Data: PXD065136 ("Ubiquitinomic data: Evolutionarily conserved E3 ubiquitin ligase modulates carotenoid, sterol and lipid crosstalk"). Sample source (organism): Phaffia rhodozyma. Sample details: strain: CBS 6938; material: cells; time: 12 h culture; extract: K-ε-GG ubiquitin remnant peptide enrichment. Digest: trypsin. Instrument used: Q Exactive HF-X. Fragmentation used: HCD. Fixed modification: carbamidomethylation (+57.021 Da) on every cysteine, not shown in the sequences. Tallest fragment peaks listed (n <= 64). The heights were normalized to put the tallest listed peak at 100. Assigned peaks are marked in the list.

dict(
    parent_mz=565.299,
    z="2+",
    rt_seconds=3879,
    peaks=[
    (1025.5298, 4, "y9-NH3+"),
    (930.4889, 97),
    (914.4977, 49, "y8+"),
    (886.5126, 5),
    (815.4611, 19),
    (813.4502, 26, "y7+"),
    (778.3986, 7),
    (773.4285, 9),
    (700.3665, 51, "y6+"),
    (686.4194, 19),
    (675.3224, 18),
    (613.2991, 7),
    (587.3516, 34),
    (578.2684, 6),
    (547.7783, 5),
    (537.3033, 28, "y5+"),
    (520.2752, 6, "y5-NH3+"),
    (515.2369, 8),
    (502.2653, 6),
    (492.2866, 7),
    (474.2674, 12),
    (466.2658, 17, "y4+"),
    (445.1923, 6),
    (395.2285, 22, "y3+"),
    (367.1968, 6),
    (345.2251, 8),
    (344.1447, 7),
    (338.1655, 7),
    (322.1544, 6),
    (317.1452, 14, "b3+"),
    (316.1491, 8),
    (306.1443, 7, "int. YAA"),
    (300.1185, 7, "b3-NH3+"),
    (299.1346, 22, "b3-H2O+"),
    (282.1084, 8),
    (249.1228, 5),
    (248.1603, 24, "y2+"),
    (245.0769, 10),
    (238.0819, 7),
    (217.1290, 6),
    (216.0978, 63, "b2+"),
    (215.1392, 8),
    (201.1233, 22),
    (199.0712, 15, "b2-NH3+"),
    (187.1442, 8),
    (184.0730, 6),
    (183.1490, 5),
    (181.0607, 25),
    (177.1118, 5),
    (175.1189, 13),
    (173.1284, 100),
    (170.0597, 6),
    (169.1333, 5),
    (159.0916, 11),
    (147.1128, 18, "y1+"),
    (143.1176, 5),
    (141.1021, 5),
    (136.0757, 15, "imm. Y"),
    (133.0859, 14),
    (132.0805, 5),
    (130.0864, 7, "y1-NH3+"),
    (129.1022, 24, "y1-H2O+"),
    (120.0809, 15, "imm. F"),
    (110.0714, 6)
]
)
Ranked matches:
* SQTLYAAFTK: 99%
Elemental formula: C52H80N12O16 | Cleavages seen: 8 of 9 | Source protein: Pre-mRNA-splicing factor CLF1 (A0A0F7SQ13) | Position in protein: 284-293 | Taxon: Phaffia rhodozyma | Observed mass: 1128.583 Da
Probably mixed in: TVDEVIEAVR (2+, m/z 565.81): y1+ 175.1189, b2+ 201.1233, b3+ 316.1491, y3+ 345.2251, b4+ 445.1923, y4+ 474.2674, y5+ 587.3516, y6+ 686.4194, y7+ 815.4611, y8+ 930.4889